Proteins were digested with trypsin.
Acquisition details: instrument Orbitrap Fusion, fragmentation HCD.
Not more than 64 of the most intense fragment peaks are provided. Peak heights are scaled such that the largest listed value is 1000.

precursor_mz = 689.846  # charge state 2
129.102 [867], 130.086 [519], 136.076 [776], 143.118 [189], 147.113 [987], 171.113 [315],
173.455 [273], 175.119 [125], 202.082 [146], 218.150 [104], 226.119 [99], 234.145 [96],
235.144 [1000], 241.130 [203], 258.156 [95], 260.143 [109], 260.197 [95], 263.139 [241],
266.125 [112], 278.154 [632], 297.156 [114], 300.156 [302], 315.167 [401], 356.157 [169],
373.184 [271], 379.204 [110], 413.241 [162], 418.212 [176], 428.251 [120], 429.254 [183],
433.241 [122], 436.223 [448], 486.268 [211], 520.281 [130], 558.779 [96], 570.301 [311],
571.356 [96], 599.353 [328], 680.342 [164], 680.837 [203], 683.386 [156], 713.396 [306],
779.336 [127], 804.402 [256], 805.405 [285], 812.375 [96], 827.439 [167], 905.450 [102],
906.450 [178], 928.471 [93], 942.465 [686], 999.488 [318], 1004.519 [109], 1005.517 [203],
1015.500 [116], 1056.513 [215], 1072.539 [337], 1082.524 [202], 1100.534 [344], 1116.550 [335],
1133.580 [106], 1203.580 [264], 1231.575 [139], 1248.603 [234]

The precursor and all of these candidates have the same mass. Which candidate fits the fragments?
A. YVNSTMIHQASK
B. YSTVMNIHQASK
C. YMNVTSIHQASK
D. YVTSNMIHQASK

YVTSNMIHQASK, labeled D. The matched b and y ions number 8 for A, 6 for B, 5 for C and 10 for D.

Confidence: 95%
Peak annotations:
* 235.144 = a2
* 147.113 = y1
* 129.102 = y1-H2O
* 136.076 = immonium Y
* 130.086 = y1-NH3
* 1116.550 = y10
* 570.301 = y5
* 263.139 = b2
* 680.837 = precursor-H2O++
* 683.386 = y6
* 433.241 = y4
* 1015.500 = y9
* 558.779 = y10++
* 234.145 = y2
* 928.471 = y8
Apparently also in the isolation window: TRDILNNDGTMK, 2+, precursor 689.34. Ions: b2 258.156, y2 278.154, b3 373.184, y3 379.204, y4 436.223, b4 486.268, b5 599.353, b6 713.396, y7 779.336, b7 827.439, b8 942.465, b9 999.488, b10 1100.534, b11 1231.575